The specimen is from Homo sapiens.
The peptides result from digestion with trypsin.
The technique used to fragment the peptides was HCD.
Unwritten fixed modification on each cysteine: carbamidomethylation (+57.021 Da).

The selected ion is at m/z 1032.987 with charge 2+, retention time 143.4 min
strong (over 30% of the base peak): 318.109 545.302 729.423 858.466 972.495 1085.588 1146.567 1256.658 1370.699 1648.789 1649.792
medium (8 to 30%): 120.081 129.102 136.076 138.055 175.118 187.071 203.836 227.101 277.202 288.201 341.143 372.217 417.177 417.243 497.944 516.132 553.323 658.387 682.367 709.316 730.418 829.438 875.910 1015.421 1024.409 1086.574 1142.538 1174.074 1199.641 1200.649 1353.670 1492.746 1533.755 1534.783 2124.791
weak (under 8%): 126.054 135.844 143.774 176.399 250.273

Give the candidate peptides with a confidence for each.
GEMVDYNGNINEALQEIR, confident, 99%

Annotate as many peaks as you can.
175.118 (y1+); 288.201 (y2+); 417.243 (y3+); 545.302 (y4+); 658.387 (y5+); 729.423 (y6+); 858.466 (y7+); 972.495 (y8+); 1085.588 (y9+); 1199.641 (y10+); 1256.658 (y11+); 1370.699 (y12+); 1533.755 (y13+); 1648.789 (y14+); 187.071 (b2+); 318.109 (b3+); 417.177 (b4+); 1353.670 (y12-NH3+); 136.076 (imm Y); 1200.649 (y10+ M+1); 1649.792 (y14+ M+1)

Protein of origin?
Collagen alpha-1(XIII) chain (COL13A1, Q5TAT6), residues 441 to 458.

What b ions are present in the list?
b2, b3 and b4.